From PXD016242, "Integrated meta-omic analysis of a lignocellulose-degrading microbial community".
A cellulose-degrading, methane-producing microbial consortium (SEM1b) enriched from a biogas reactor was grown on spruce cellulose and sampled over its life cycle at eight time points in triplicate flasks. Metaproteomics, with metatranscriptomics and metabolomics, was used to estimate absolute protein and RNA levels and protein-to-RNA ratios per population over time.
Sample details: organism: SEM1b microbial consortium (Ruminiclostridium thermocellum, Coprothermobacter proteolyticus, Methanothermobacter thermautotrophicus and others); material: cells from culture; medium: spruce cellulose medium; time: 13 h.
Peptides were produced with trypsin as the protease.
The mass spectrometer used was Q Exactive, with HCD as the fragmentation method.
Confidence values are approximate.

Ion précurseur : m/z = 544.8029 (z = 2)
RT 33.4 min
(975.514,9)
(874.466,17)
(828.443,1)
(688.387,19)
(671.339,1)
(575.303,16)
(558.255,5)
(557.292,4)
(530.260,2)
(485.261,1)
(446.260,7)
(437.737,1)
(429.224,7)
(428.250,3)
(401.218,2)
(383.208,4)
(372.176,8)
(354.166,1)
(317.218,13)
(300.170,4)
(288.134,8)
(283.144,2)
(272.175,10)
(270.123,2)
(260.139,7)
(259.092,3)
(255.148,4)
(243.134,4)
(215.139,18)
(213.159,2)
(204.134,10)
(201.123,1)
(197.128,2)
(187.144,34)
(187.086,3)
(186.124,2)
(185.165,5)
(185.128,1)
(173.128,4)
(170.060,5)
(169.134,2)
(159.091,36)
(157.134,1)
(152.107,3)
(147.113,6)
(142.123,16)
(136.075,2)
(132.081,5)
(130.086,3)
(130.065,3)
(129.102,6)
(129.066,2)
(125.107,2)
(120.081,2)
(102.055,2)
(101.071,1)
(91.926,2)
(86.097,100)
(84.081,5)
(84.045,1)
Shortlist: {"ITWIEELGK": 0.99}
Mods: none
Elemental formula: C51H81N11O15
Precursor error: -0.1 ppm
Intensity explained: 84%
Cleavages seen: 8 of 8
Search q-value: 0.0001
Precursor neutral mass: 1087.591 Da
Order not fixed by the main ion series: none
Fragment ions: 147.113: y1; 204.134: y2; 317.218: y3; 446.260: y4; 575.303: y5; 688.387: y6; 874.466: y7; 437.737: y7 2+; 975.514: y8; 215.139: b2; 401.218: b3; 129.102: y1-H2O; 130.086: y1-NH3; 186.124: y2-H2O; 428.250: y4-H2O; 557.292: y5-H2O; 429.224: y7-NH3 2+; 197.128: b2-H2O; 383.208: b3-H2O; 187.144: a2; 243.134: internal-IE; 259.092: internal-EE; 260.139: internal-TW-CO; 270.123: internal-TW-H2O; 272.175: internal-WI-CO; 288.134: internal-TW; 300.170: internal-WI; 354.166: internal-IEE-H2O; 372.176: internal-IEE; 485.261: internal-IEEL; 530.260: internal-TWIE; 558.255: internal-WIEE; 84.045: imm. E-H2O; 84.081: imm. K-NH3; 86.097: imm. L/I; 102.055: imm. E; 159.091: imm. W